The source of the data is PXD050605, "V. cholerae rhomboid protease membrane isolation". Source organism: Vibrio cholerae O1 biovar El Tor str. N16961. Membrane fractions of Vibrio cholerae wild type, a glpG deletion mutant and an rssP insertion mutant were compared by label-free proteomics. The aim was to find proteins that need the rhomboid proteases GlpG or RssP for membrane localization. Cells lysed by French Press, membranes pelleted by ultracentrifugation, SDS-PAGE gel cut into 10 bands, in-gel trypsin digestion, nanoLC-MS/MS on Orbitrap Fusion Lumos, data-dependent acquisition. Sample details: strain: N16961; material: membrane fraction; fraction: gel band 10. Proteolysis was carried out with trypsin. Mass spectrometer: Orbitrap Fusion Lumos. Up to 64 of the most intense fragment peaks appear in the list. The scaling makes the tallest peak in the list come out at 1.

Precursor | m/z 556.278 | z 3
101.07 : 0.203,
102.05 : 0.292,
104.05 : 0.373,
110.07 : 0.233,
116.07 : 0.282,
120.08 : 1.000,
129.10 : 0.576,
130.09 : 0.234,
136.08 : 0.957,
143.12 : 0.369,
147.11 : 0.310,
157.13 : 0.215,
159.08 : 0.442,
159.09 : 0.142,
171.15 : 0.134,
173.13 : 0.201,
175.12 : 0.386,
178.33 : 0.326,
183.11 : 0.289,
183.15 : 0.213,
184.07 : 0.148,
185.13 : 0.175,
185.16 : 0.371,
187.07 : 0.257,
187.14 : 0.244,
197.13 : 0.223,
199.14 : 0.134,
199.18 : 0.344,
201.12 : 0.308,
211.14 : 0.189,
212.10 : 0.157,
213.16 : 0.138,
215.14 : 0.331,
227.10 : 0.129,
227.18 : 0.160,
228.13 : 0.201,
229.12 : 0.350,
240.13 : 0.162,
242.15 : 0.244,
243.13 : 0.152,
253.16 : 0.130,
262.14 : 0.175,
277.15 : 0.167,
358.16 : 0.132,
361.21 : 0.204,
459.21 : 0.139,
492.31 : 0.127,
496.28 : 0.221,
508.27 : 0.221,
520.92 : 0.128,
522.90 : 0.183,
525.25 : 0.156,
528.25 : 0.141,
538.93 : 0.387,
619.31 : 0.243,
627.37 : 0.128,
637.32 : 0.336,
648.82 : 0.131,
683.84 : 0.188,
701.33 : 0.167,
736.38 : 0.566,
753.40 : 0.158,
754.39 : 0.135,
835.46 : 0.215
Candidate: LQC[+57.0215]AVEMVVEFVDK, probability 0.99
PTMs: carbamidomethylation on C3 | Chemical formula: C73H119N17O23S2 | Calculated mass: 1665.8106 Da | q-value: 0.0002 | Order not fixed by the main ion series: L1-Q2, C3-E6
Peaks accounted for:
- immonium F, 120.08
- y1-H2O, 129.10
- y6, 736.38
- immonium M, 104.05
- y5, 637.32
- y1, 147.11
- immonium E, 102.05
- b2, 242.15
- y5-H2O, 619.31
- y1-NH3, 130.09
- y4, 508.27
- y7, 835.46
- y3, 361.21
- immonium Q, 101.07
- y2, 262.14
- b6, 701.33